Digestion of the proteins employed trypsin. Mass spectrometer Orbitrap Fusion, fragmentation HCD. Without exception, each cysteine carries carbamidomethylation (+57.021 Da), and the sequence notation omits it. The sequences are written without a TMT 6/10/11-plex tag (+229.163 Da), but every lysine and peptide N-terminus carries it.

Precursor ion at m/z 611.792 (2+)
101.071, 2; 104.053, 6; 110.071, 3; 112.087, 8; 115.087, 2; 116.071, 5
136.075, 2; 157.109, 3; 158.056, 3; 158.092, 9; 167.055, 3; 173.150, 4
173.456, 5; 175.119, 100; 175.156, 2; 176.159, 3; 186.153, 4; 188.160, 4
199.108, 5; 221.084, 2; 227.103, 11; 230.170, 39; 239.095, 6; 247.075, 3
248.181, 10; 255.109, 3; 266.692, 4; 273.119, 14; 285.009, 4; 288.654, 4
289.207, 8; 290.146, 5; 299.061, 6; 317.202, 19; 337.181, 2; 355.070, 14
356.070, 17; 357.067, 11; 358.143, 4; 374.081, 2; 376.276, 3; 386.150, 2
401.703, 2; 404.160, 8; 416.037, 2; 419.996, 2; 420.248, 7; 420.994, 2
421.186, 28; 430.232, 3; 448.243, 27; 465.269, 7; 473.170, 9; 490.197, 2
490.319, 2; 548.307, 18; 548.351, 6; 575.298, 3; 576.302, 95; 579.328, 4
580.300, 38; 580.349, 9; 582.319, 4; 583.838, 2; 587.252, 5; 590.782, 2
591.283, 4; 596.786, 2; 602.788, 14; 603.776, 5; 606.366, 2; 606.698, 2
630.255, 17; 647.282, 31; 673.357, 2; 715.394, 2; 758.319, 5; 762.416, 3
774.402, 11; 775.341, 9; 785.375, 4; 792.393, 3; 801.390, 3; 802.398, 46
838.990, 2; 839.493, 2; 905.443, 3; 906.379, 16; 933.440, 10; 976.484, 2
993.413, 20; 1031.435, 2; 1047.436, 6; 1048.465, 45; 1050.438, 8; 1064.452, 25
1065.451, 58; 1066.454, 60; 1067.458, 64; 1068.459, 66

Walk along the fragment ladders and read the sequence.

Charge 2+ and m/z 611.792 put the neutral mass of the precursor at 1221.569 Da.

y ladder (C-terminus first), start = water + proton (19.018):
y1 175.119: +156.101 = R
y2 290.146: +115.027 = D
y3 421.186: +131.040 = M
y5 647.282: +226.096 = perhaps E + P (order unknown)
y6 775.341: +128.059 = Q
y7 906.379: +131.038 = M
From the last y ion to the whole peptide (MH+): 316.20 = S with the terminal +229.16

b ladder (N-terminus first), start = proton (1.007):
b1 317.202: +316.195 = S with the terminal +229.16
b2 448.243: +131.041 = M
b3 576.302: +128.059 = Q
b4 673.357: +97.055 = P
b5 802.398: +129.041 = E
b6 933.440: +131.042 = M
b7 1048.465: +115.025 = D
Spacing between the final b ion and MH+ minus water: 156.10 = R

Match: SMQPEMDR, calculated mass 1221.568 Da.

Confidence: very strong
Peak identities: 101.07 [immonium Q]; 104.05 [immonium M]; 112.09 [immonium R-17]; 157.11 [y1-18]; 158.09 [y1-17]; 175.12 [y1]; 199.11 [int. PE-28]; 227.10 [int. PE]; 230.17 [cleaved tag]; 247.08 [int. MD]; 273.12 [y2-17]; 289.21 [a1]; 290.15 [y2]; 317.20 [b1]; 358.14 [int. PEM]; 404.16 [y3-17]; 420.25 [a2]; 421.19 [y3]; 430.23 [b2-18]; 448.24 [b2]; 473.17 [int. PEMD]; 548.31 [a3]; 576.30 [b3]; 602.79 [parent-18(2+)]; 630.26 [y5-17]; 647.28 [y5]; 673.36 [b4]; 758.32 [y6-17]; 774.40 [a5]; 775.34 [y6]; 785.38 [b5-17]; 802.40 [b5]; 905.44 [a6]; 906.38 [y7]; 933.44 [b6]; 1031.44 [b7-17]; 1048.47 [b7]